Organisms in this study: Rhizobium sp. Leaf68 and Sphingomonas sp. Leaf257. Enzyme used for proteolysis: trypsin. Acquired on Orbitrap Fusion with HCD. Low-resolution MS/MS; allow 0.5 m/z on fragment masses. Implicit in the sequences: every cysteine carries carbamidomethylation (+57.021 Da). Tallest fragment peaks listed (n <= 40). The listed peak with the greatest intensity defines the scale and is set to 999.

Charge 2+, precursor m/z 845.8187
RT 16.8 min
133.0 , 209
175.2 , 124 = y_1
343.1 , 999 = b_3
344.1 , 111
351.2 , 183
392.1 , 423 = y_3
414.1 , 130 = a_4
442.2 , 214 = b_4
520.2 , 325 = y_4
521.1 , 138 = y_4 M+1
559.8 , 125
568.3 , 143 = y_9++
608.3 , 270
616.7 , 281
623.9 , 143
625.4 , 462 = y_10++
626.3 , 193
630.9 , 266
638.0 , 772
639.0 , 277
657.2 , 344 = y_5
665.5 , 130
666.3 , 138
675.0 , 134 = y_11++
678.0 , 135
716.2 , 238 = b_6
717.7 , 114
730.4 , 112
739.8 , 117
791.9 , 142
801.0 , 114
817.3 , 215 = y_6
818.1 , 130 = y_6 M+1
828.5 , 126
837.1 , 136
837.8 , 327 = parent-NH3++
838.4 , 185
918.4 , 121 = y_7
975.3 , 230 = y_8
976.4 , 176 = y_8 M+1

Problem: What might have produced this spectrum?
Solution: [-17.0265]-QACVNCGTCHQGCR - 0.99

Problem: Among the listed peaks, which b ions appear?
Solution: b3, b4 and b6.